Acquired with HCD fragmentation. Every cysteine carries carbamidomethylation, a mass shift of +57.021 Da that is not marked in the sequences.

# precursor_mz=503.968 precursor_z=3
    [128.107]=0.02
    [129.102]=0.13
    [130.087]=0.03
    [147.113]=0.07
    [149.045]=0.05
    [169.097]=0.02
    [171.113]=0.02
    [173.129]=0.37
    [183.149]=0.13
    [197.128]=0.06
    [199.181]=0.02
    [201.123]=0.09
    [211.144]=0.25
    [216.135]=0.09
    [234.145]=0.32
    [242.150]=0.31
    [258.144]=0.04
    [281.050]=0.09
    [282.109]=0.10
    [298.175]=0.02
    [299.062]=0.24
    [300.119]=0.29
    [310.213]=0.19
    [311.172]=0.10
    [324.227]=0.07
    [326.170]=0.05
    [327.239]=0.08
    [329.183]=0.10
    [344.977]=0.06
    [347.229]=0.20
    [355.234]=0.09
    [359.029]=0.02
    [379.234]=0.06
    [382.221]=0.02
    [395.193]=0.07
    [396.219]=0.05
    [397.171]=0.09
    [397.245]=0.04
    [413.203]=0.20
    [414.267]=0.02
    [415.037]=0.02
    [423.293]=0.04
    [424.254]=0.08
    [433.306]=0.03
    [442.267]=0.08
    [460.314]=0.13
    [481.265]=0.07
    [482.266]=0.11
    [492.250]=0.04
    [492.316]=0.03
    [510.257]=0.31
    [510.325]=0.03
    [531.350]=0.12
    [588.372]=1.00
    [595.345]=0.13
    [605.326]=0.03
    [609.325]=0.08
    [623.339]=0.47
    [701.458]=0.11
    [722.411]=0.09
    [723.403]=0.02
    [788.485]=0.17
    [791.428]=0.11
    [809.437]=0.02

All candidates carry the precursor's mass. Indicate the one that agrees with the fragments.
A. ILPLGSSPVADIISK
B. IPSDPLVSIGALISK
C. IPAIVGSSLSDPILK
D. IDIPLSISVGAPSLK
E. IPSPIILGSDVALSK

B = IPSDPLVSIGALISK. b and y ions that find a matching peak: 5 for A, 15 for B, 2 for C, 2 for D and 5 for E.

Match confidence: confident
Peak annotations: 129.10 -> y1-18 | 130.09 -> y1-17 | 147.11 -> y1 | 171.11 -> IG internal | 173.13 -> SI-28 internal | 183.15 -> a2 | 201.12 -> SI internal | 211.14 -> b2 | 216.14 -> y2-18 | 234.15 -> y2 | 242.15 -> IGA internal | 258.14 -> SIG internal | 282.11 -> PSD-18 internal | 298.18 -> b3 | 300.12 -> PSD internal | 310.21 -> PLV internal | 326.17 -> DPL internal | 329.18 -> SIGA internal | 347.23 -> y3 | 355.23 -> IGAL internal | 395.19 -> b4-18 | 397.17 -> PSDP internal | 397.25 -> PLVS internal | 413.20 -> b4 | 460.31 -> y4 | 492.25 -> b5-18 | 492.32 -> y10-17(2+) | 510.26 -> b5 | 510.33 -> PLVSI internal | 531.35 -> y5 | 588.37 -> y6 | 595.35 -> a6 | 605.33 -> b6-18 | 609.33 -> PSDPLV internal | 623.34 -> b6 | 701.46 -> y7 | 722.41 -> b7 | 788.49 -> y8 | 791.43 -> b8-18 | 809.44 -> b8